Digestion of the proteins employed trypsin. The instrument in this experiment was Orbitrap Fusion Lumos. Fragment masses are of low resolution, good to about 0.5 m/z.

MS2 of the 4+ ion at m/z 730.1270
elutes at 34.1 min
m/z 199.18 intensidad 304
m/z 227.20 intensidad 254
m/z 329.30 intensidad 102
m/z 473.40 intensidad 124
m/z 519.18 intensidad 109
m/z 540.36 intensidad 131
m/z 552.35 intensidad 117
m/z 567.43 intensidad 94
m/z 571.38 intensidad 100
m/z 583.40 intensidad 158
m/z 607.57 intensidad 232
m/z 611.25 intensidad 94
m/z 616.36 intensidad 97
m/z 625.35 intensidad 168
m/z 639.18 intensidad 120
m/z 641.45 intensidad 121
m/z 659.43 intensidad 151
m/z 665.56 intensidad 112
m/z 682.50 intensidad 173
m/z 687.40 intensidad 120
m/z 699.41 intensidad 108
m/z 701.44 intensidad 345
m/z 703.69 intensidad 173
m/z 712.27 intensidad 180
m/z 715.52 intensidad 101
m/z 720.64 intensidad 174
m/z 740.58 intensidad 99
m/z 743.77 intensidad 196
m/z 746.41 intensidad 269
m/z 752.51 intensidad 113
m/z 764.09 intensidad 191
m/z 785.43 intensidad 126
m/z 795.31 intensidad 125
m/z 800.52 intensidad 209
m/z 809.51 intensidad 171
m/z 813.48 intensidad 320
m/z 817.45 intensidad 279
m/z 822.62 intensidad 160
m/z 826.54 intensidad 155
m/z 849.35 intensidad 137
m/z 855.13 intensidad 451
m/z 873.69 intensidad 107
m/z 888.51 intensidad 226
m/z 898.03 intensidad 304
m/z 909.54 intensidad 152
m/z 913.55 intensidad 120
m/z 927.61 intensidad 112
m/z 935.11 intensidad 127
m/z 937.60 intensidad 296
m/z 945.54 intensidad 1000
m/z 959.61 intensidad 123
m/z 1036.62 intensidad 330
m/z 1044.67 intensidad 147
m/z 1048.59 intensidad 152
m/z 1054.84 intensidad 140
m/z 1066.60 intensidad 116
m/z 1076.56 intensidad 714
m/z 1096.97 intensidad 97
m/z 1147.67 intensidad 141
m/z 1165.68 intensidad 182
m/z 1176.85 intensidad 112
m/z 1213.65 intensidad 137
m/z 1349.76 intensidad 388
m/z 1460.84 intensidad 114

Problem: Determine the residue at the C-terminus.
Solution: It is arginine (R).

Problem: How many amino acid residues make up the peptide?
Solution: 27 residues.

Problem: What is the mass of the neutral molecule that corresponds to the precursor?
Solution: Computed: 2916.479 Da. Method: (m/z − 1.00728) × 4.

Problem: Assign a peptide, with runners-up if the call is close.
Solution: LLEPIQDVRIDVPSEHMGAASGEIQGR
How sure: 99%

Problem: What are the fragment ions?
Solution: a(2) (199.18); b(2) (227.20); y(4) or y(10)++ (473.40); y(12)++ (607.57); y(6) (659.43); b(19)+++ (701.44); y(14)++ (715.52); y(7) (746.41); y(15)++ (764.09); b(7) (809.51); y(16)++ (813.48); y(8) (817.45); y(23)+++ (822.62); y(24)+++ (855.13); y(9) (888.51); y(25)+++ (898.03); y(18)++ (927.61); y(10) (945.54); a(9) (1036.62); y(11) (1076.56); y(22)++ (1176.85); y(12) (1213.65)

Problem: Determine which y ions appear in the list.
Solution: y6, y7, y8, y9, y10, y11, y12, y14, y15, y16, y18, y22, y23, y24 and y25.

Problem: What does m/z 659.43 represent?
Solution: m/z 659.43 represents y(6), namely the last 6 residues (GEIQGR), charge 1+.

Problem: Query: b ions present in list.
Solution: b2, b7 and b19.

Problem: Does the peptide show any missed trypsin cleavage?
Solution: 1 skipped, after R9.